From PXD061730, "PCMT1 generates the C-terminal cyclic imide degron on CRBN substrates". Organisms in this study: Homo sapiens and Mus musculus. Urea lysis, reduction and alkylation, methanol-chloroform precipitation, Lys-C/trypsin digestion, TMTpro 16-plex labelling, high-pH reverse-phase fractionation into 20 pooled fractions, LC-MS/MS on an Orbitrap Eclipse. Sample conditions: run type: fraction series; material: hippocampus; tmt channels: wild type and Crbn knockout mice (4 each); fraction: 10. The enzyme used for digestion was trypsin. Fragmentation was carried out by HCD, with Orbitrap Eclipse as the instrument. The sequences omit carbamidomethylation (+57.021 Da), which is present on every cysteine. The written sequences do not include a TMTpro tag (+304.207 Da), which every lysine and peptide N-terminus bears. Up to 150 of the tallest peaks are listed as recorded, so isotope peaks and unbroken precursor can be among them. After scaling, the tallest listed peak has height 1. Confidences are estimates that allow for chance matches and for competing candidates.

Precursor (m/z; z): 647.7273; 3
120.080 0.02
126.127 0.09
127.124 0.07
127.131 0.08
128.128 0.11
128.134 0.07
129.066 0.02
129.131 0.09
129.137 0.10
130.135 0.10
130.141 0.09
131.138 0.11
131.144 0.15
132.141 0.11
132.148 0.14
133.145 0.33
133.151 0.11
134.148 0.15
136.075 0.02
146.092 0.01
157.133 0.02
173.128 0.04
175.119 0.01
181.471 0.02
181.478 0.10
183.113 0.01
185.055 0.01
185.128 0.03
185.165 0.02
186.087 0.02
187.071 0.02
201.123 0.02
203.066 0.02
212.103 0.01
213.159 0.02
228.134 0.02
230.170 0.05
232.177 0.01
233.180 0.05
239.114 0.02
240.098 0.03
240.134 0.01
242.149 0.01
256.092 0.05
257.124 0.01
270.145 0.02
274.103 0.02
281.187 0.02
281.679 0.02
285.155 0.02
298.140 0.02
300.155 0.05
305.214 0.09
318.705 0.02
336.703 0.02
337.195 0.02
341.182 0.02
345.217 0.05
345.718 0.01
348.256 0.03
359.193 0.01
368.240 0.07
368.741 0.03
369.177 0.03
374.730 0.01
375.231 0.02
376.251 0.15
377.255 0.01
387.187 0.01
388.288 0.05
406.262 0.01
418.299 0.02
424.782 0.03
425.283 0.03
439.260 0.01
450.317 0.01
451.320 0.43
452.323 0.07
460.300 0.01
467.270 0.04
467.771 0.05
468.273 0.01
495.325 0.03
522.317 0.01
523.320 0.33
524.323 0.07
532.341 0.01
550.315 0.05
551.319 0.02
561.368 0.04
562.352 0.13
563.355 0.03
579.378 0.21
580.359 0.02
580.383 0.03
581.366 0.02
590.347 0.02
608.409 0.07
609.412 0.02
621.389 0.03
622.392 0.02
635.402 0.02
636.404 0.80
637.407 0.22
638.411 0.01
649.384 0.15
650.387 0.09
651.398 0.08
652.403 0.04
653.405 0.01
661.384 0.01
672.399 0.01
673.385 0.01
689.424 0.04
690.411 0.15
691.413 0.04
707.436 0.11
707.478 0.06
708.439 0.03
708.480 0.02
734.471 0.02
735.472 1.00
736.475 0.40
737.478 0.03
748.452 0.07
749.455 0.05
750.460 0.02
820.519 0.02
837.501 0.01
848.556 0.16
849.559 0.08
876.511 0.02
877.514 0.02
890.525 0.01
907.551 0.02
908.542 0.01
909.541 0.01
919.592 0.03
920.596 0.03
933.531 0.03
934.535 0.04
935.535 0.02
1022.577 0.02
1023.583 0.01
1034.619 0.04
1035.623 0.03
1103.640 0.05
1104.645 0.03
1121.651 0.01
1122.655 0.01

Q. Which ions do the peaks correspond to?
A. y1 +K at 451.320, y2 +Q at 579.378, y3 +Q at 707.436, y4 +L at 820.519, y5 +S at 907.551, y6 +D at 1022.577, b1 +A at 376.251, b2 +F at 523.320, b3 +L at 636.404, b4 +V at 735.472, b5 +I at 848.556, b6 +A at 919.592, b7 +D at 1034.619, b8 +S at 1121.651, y2-H2O at 561.368, y2-NH3 at 562.352, y2-NH3(2+) at 281.679, y3-H2O at 689.424, y3-NH3 at 690.411, y5-NH3 at 890.525, b8-H2O at 1103.640, a1 at 348.256, a2 at 495.325, a3 at 608.409, a4 at 707.478, int IA-CO at 157.133, int SL-CO at 173.128, int SL-H2O at 183.113, int DS-H2O at 185.055, int IA at 185.128, int LV-CO at 185.165, int AD at 187.071, int SL at 201.123, int DS at 203.066, int LV at 213.159, int LQ at 242.149, int ADS-H2O at 256.092, int QQ at 257.124, int ADS at 274.103, int IAD at 300.155, int IADS at 387.187, immonium F at 120.080, intact tag at 305.214, reporter ion at 126.127, reporter ion at 127.124, reporter ion at 127.131, reporter ion at 128.128, reporter ion at 128.134, reporter ion at 129.131, reporter ion at 129.137, reporter ion at 130.135, reporter ion at 130.141, reporter ion at 131.138, reporter ion at 131.144, reporter ion at 132.141, reporter ion at 132.148, reporter ion at 133.145, reporter ion at 133.151, reporter ion at 134.148, b1 13C at 377.255, y1 13C at 452.323, b2 13C at 524.323, y2-NH3 13C at 563.355, y2 13C at 580.383, a3 13C at 609.412, b3 13C at 637.407, b3 13C2 at 638.411, y3-NH3 13C at 691.413, y3 13C at 708.439, a4 13C at 708.480, b4 13C at 736.475, b4 13C2 at 737.478, b5 13C at 849.559, b6 13C at 920.596, y6 13C at 1023.583, b7 13C at 1035.623, b8-H2O 13C at 1104.645, b8 13C at 1122.655

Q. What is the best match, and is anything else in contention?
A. AFLVIADSLQQK
Match probability: 0.99
Alternatives: none
Looks chimeric with: TSGVVQGVASVAEK, 3+, precursor 647.38. Ions: b3 at 550.315, y2 at 580.359, b4 at 649.384, y3 at 651.398, b5 at 748.452, y5 at 837.501, b6 at 876.511, y6 at 908.542, b7 at 933.531